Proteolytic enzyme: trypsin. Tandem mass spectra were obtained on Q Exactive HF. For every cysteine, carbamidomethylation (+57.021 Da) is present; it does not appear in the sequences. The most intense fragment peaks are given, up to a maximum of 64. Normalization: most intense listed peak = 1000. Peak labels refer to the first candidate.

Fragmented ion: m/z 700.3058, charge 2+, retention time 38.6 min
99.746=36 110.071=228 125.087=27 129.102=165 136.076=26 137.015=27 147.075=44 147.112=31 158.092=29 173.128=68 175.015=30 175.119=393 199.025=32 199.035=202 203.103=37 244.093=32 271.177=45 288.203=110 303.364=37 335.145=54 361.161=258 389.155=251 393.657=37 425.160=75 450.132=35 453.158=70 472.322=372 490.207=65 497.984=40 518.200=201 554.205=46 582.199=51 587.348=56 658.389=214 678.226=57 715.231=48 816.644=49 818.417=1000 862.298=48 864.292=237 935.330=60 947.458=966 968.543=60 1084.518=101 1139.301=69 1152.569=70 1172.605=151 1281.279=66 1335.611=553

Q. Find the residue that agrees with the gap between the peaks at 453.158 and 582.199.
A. For a gap of 129.041, the match is glutamate (E), with residue mass 129.043.

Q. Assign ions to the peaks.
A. [(175.119, "y1 +R"), (288.203, "y2 +L"), (472.322, "y4 +AI"), (587.348, "y5 +D"), (658.389, "y6 +A"), (818.417, "y7 +C"), (947.458, "y8 +E"), (1084.518, "y9 +H"), (453.158, "b4"), (582.199, "b5 +E"), (158.092, "y1-NH3"), (271.177, "y2-NH3"), (389.155, "b4-CH4SO"), (518.200, "b5-CH4SO"), (678.226, "b6-CH4SO"), (864.292, "b8-CH4SO"), (935.330, "b9-CH4SO"), (425.160, "a4"), (554.205, "a5"), (110.071, "immonium H")]

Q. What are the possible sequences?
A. (pyro)-QGM(ox)HECADAILR (99%)

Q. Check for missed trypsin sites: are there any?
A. Count: 0.

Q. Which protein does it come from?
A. Putative far upstream (Fuse) binding protein (G4VQS9), residues 409 to 420 (other genes whose proteins hold it: 2).

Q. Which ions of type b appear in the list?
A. b4 and b5.